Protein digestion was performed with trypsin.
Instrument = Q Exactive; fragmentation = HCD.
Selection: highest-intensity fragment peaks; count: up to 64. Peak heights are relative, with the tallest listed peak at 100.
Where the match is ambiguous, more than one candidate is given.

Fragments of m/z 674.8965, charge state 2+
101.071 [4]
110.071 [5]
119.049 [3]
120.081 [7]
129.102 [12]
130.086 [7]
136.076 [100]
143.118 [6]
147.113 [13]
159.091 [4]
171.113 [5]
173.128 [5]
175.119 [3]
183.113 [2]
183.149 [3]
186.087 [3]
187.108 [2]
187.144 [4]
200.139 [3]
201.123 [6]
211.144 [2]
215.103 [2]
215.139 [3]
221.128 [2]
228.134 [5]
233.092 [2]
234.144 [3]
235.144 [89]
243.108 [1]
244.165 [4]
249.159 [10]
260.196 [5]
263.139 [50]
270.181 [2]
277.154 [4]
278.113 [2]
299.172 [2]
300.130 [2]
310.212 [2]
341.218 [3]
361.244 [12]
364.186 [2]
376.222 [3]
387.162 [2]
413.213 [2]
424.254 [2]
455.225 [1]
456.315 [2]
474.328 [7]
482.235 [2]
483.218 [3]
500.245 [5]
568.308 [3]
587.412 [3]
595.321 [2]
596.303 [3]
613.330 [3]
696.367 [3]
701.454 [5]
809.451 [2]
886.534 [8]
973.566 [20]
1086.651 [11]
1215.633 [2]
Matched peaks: 136.076 = imm(Y); 235.144 = a2; 263.139 = b2; 973.566 = y9; 147.113 = y1; 361.244 = y3; 129.102 = y1-H2O; 1086.651 = y10; 249.159 = YL-CO internal; 886.534 = y8; 130.086 = y1-NH3; 474.328 = y4; 201.123 = LS internal; 260.196 = y2; 173.128 = LS-CO internal; 228.134 = NL internal; 701.454 = y6; 187.144 = LT-CO internal; 277.154 = YL internal; 101.071 = imm(Q); 186.087 = GQ internal; 341.218 = NLL internal; 376.222 = b3; 200.139 = NL-CO internal; 215.139 = LT internal; 587.412 = y5; 183.113 = LS-H2O internal; 300.130 = GQN internal; 413.213 = GQNL internal; 387.162 = SGQN internal; 364.186 = YLS internal; 456.315 = y4-H2O; 243.108 = QN internal
Rank 1: VYLSGQNLLTIK
Match confidence: tentative, 50%
Close rivals: VYLSGQNLLTLK [tentative, 50%]